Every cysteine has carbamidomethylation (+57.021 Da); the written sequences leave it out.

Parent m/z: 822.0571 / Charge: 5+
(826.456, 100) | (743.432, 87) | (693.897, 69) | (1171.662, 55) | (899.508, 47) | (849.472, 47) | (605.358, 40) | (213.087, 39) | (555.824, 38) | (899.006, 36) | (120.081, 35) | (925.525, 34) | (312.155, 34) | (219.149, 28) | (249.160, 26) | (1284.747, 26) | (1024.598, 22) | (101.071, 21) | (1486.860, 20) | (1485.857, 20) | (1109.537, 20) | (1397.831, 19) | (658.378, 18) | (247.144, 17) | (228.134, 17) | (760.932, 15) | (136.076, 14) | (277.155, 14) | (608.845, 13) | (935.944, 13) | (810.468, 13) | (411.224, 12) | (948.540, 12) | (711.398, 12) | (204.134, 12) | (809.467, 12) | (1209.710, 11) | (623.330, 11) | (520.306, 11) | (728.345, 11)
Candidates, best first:
1. YLPGHKLPPNVVAVPDVVQAAEDADILIFVVPHQFIGK	strong
PTMs: none | Chemical formula: C194H301N47O51 | Calculated mass: 4105.2405 Da | Precursor error: +2.1 ppm | Bonds covered: 16 of 37 | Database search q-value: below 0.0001 | From protein: Glycerol-3-phosphate dehydrogenase [NAD(+)], cytoplasmic (GPD1, P21695) | Species: Homo sapiens | Precursor neutral mass: 4105.249 Da
Peak identities: immonium Q = 101.071, immonium F = 120.081, immonium Y = 136.076, y2 = 204.134, internal PD = 213.087, internal FV-CO = 219.149, internal VQ = 228.134, internal FV = 247.144, a2 = 249.160, b2 = 277.155, internal VPD = 312.155, internal VPDV = 411.224, b11++ = 608.845, internal PHQFI = 623.330, b12++ = 658.378, b13++ = 693.897, b14++ = 743.432, b7 = 809.467, y7 = 826.456, b16++ = 849.472, b17++ = 899.006, b17++ 13C = 899.508, y8 = 925.525, b18++ = 948.540, y9 = 1024.598, y10 = 1171.662, y11 = 1284.747, y12 = 1397.831, b14 = 1485.857, b14 13C = 1486.860

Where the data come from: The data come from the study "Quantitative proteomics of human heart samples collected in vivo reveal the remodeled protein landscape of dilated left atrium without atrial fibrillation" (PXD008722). Source species: Homo sapiens. Conditions of this sample: material: right atrium biopsy; clinical group: mitral valve regurgitation; fraction: 5. Enzymatic digestion was performed using trypsin. Spectra were acquired by HCD fragmentation; the instrument was Q Exactive.